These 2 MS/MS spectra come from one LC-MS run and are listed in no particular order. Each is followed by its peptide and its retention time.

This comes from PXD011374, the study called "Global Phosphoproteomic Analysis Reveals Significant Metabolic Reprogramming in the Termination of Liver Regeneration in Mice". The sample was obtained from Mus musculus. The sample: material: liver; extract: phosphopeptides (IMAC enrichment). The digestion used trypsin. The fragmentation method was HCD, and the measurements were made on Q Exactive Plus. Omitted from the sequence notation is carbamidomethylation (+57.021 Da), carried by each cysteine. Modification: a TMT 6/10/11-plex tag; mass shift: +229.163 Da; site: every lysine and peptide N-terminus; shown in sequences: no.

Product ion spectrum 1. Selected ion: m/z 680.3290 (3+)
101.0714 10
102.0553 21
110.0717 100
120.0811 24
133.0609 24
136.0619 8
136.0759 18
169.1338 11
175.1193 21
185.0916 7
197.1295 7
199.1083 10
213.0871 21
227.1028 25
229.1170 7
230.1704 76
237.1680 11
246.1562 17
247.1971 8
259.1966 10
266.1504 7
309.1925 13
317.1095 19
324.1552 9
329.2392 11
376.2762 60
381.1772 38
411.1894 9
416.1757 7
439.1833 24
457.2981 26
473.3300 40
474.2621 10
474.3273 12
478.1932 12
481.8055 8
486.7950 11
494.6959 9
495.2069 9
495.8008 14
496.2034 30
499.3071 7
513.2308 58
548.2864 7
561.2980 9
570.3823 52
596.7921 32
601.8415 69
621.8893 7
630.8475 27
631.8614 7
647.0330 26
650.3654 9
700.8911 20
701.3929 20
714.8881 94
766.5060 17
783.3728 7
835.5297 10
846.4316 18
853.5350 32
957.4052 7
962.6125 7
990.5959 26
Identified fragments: 101.0714 -> Imm-Q, 102.0553 -> Imm-E, 110.0717 -> Imm-H, 133.0609 -> y1+, 169.1338 -> PV-CO internal, 185.0916 -> PD-CO internal, 197.1295 -> PV internal, 199.1083 -> PE-CO internal, 213.0871 -> PD internal, 227.1028 -> PE internal, 230.1704 -> tag ion, 317.1095 -> y3-H3PO4+, 324.1552 -> PEP internal, 329.2392 -> b1+, 416.1757 -> y4-H3PO4+, 439.1833 -> PDPE internal, 457.2981 -> b2+, 486.7950 -> b7-H2O++, 495.8008 -> b7++, 513.2308 -> y5-H3PO4+, 570.3823 -> b3+, 601.8415 -> b9++, 650.3654 -> b10++, 714.8881 -> b11++, 766.5060 -> b5+, 835.5297 -> b6-H2O+, 853.5350 -> b6+, 990.5959 -> b7+
Candidates, best first:
#1 VQIPVSHPDPEPVS[Phospho]DN (prob. 0.99)
Elution time: 45.7 minutes

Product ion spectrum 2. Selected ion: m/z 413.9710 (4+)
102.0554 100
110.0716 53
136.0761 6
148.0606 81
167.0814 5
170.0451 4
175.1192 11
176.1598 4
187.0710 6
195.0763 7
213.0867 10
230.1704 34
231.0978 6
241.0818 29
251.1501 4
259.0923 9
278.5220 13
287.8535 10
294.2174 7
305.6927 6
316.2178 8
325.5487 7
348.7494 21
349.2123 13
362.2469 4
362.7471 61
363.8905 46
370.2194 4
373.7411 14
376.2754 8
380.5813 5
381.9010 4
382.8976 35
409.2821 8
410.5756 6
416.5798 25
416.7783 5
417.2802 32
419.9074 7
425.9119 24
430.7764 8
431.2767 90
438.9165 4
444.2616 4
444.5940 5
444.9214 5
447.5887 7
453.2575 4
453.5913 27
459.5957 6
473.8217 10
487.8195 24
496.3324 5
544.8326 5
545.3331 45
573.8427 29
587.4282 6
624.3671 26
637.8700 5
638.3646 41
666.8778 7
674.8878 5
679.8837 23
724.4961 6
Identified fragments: 102.0554 -> Imm-E, 110.0716 -> Imm-H, 148.0606 -> y1+, 187.0710 -> GE internal, 213.0867 -> ET-H2O internal, 230.1704 -> tag ion, 231.0978 -> ET internal, 251.1501 -> HL internal, 259.0923 -> y2-H2O+, 287.8535 -> b3+++, 294.2174 -> b1++, 325.5487 -> b4+++, 362.7471 -> b2++, 363.8905 -> b5+++, 382.8976 -> b6+++, 425.9119 -> b7+++, 431.2767 -> b3++, 459.5957 -> b8+++, 487.8195 -> b4++, 545.3331 -> b5++, 573.8427 -> b6++, 587.4282 -> b1+, 638.3646 -> b7++, 679.8837 -> b8-H2O++
Candidates, best first:
#1 KHHLDGETEE (prob. 0.99)
Elution time: 22.2 minutes